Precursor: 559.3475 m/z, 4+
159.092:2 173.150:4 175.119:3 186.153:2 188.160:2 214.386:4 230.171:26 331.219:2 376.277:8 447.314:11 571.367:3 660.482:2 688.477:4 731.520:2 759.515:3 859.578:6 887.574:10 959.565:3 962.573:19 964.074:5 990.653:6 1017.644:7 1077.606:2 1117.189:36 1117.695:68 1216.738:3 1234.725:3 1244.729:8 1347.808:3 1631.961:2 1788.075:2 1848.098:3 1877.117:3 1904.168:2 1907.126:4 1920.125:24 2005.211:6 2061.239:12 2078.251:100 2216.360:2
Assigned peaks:
mz,ion
376.277,y1
447.314,y2
990.653,y4
1234.725,y6
1347.808,y7
1904.168,y10
331.219,b1
688.477,b2
759.515,b3
887.574,b4
1244.729,b7
1788.075,b9
660.482,a2
731.520,a3
859.578,a4
1216.738,a7
1117.695,prec²⁺
159.092,Imm-W
230.171,cleaved tag
Interpretation: [TMT6plex]-TK[TMT6plex]AQLDEWK[TMT6plex]AK[TMT6plex], probability 0.99
Share of listed intensity explained: 41% | Protein match: RNA-binding protein 25 (RBM25, P49756) | Protein positions: 165-175 | Protein's organism: Homo sapiens | Precursor neutral mass: 2233.361 Da

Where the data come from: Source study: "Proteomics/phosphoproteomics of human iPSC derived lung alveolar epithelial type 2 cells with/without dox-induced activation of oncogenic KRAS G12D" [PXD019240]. The origin of the sample is Homo sapiens. Experimental condition: strain: iPSC line with NKX2-1 GFP and SFTPC tdTomato reporters; material: iPSC-derived alveolar epithelial type 2 cells; genotype: doxycycline-inducible KRAS G12D in AAVS1; extract: whole proteome; tmt mix: doxycycline vs vehicle. Digestion enzyme: trypsin. Source instrument: Q Exactive HF-X. Fragments with a clear isotope pattern were recalculated as singly charged ions.